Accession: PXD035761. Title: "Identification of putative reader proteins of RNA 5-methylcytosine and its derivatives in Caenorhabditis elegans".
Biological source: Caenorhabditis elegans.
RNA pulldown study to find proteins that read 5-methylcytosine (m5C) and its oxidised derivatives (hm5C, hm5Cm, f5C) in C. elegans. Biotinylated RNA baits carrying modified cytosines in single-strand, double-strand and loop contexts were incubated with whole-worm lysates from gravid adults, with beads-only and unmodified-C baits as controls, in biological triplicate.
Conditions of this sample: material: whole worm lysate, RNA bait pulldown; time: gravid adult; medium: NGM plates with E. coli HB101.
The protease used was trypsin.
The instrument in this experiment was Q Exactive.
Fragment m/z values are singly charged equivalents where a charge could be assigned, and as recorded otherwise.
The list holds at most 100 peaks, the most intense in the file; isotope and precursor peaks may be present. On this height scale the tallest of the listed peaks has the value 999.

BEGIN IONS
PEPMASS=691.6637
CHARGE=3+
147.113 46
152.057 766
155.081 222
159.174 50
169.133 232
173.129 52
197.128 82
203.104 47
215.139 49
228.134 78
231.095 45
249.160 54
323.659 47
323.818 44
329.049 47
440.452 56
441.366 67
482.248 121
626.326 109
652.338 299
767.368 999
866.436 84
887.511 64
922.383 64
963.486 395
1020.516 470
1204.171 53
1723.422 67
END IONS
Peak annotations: 652.34 y6; 767.37 y7 +N[+0.9840]; 866.44 y8 +V; 963.49 y9 +P; 482.25 y9 2+; 1020.52 y10 +G; 203.10 b2 +TT; 922.38 b9-H2O; 155.08 GP internal; 169.13 PV-CO internal; 197.13 PV internal
Peptide: TTADSTFESLGPVN[+0.9840]GYLSGR
Assignment confidence: 0.90
Other possibilities: none close
Modifications: deamidation on N14
Chemical formula: C89H137N23O34
Monoisotopic mass: 2071.9698 Da
Error: -0.3 ppm
Share of listed intensity explained: 64%
Bonds covered: 6 of 19
Measured neutral mass: 2071.969 Da
Order not shown by the fragments: A3-L10, G15-R20